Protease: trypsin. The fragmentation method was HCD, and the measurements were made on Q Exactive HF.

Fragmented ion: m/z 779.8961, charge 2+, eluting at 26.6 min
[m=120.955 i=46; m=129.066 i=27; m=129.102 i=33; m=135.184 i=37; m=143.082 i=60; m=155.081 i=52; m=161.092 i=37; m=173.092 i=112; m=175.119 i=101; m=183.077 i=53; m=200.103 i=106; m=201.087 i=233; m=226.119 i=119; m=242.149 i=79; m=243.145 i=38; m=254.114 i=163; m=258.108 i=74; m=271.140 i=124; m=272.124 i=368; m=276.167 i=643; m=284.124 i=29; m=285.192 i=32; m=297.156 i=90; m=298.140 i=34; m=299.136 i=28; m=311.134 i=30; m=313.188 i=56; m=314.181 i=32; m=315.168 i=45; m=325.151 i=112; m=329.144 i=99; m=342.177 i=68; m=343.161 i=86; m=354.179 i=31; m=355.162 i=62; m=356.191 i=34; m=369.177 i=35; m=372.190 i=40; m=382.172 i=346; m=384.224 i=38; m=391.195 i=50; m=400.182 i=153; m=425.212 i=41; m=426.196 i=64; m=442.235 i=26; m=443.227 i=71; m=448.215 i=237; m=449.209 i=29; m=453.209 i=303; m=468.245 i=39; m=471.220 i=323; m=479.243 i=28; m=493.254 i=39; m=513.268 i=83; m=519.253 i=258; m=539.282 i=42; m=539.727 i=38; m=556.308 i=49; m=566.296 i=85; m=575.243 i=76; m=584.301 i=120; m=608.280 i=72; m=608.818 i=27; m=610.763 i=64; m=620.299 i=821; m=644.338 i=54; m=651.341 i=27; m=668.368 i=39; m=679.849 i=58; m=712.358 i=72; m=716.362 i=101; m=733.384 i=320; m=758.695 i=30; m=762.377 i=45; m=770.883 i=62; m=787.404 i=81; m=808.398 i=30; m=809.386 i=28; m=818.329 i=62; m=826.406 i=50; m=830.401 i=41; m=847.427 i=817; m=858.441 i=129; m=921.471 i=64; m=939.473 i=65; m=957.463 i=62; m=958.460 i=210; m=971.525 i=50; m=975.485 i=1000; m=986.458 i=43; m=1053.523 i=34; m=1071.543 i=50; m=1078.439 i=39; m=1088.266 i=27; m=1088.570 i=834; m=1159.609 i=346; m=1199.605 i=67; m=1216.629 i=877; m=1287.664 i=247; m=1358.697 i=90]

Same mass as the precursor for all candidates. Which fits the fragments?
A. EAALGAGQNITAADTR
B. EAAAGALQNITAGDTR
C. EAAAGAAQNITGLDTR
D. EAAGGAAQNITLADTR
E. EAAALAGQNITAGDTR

Choice B (EAAAGALQNITAGDTR). b and y ions matched in the spectrum: 11 for A, 25 for B, 16 for C, 10 for D and 22 for E.

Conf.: 99%
Fragment ions: 129.07 -> internal AG; 143.08 -> internal AA; 173.09 -> a(2); 175.12 -> y(1); 183.08 -> b(2)-H2O; 200.10 -> internal AAG; 201.09 -> b(2); 242.15 -> internal LQ; 254.11 -> b(3)-H2O; 271.14 -> internal AAAG; 272.12 -> b(3); 276.17 -> y(2); 313.19 -> internal ALQ; 315.17 -> a(4); 325.15 -> b(4)-H2O; 343.16 -> b(4); 356.19 -> internal LQN; 372.19 -> a(5); 382.17 -> b(5)-H2O; 391.20 -> y(3); 400.18 -> b(5); 443.23 -> a(6); 448.22 -> y(4); 453.21 -> b(6)-H2O; 471.22 -> b(6); 479.24 -> y(9)-H2O^2+; 519.25 -> y(5); 556.31 -> a(7); 566.30 -> b(7)-H2O; 584.30 -> b(7); 608.82 -> y(12)^2+; 620.30 -> y(6); 644.34 -> y(13)^2+; 679.85 -> y(14)^2+; 712.36 -> b(8); 716.36 -> y(7)-NH3; 733.38 -> y(7); 770.88 -> precursor-H2O^2+; 808.40 -> b(9)-H2O; 809.39 -> b(9)-NH3; 826.41 -> b(9); 830.40 -> y(8)-NH3; 847.43 -> y(8); 921.47 -> b(10)-H2O; 958.46 -> y(9)-NH3; 975.49 -> y(9); 1071.54 -> y(10)-NH3; 1088.57 -> y(10); 1159.61 -> y(11); 1199.61 -> y(12)-NH3; 1216.63 -> y(12); 1287.66 -> y(13); 1358.70 -> y(14)